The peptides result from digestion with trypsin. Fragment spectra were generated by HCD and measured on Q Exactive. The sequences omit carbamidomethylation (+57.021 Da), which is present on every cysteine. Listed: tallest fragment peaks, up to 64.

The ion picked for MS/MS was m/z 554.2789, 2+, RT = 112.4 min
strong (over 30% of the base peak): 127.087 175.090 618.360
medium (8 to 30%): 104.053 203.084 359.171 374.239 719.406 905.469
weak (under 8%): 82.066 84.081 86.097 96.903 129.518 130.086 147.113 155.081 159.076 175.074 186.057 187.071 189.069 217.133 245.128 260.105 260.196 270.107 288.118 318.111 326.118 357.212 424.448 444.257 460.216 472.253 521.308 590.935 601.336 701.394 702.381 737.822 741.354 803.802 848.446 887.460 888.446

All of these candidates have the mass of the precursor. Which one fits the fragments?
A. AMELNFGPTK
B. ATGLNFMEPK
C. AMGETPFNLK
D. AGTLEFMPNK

AMGETPFNLK (C). How many b and y ions does each candidate match? 3 for A, 1 for B, 10 for C and 1 for D.

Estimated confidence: 0.99
Fragment matches: {"immonium K-NH3": 84.081, "immonium L/I": 86.097, "immonium M": 104.053, "y1-NH3": 130.086, "y1": 147.113, "internal GE-CO": 159.076, "a2": 175.090, "internal GE": 187.071, "internal MG": 189.069, "b2": 203.084, "internal PF-CO": 217.133, "internal PF": 245.128, "b3": 260.105, "y2": 260.196, "internal GET-H2O": 270.107, "internal GET": 288.118, "internal MGE": 318.111, "y3-NH3": 357.212, "internal PFN": 359.171, "y3": 374.239, "internal TPFN": 460.216, "internal PFNL": 472.253, "y4": 521.308, "y5-NH3": 601.336, "y5": 618.360, "y6-H2O": 701.394, "y6-NH3": 702.381, "y6": 719.406, "y7": 848.446, "y8-H2O": 887.460, "y8-NH3": 888.446, "y8": 905.469}